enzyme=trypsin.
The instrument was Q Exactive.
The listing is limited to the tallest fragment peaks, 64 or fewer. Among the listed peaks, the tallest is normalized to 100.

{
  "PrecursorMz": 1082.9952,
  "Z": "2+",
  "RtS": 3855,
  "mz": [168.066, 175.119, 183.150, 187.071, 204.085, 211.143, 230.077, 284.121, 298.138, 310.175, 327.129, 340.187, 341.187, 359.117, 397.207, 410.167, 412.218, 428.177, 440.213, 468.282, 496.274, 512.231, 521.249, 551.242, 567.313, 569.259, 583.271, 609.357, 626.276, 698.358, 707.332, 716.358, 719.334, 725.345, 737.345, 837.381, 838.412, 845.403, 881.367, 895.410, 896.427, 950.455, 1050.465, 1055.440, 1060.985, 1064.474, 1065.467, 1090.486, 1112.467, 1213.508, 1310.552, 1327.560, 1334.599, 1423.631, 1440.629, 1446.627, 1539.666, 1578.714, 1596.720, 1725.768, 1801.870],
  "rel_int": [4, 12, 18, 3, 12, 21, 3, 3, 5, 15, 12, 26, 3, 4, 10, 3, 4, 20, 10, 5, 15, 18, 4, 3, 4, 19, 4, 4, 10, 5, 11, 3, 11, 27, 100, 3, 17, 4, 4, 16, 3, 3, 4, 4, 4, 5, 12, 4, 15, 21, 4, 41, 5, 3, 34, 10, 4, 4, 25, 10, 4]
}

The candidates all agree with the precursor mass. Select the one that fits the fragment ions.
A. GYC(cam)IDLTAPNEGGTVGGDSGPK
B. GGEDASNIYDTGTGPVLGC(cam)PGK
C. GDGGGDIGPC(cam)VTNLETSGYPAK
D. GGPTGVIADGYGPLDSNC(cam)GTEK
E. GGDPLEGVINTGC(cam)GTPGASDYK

E fits best.

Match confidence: 99%
Peak assignments: 183.150: internal PL-CO, 187.071: internal EG, 211.143: internal PL, 230.077: b3, 310.175: y2, 327.129: b4, 340.187: internal PLE, 397.207: internal PLEG, 412.218: a5, 428.177: internal PGASD, 440.213: b5, 496.274: internal PLEGV, 512.231: y4, 551.242: b6-H2O, 569.259: b6, 583.271: y5, 609.357: internal PLEGVI, 626.276: b7, 707.332: b8-H2O, 719.334: y7-H2O, 725.345: b8, 737.345: y7, 895.410: y9, 1055.440: y10, 1112.467: y11, 1213.508: y12, 1327.560: y13, 1440.629: y14, 1578.714: y16-H2O, 1596.720: y16, 1725.768: y17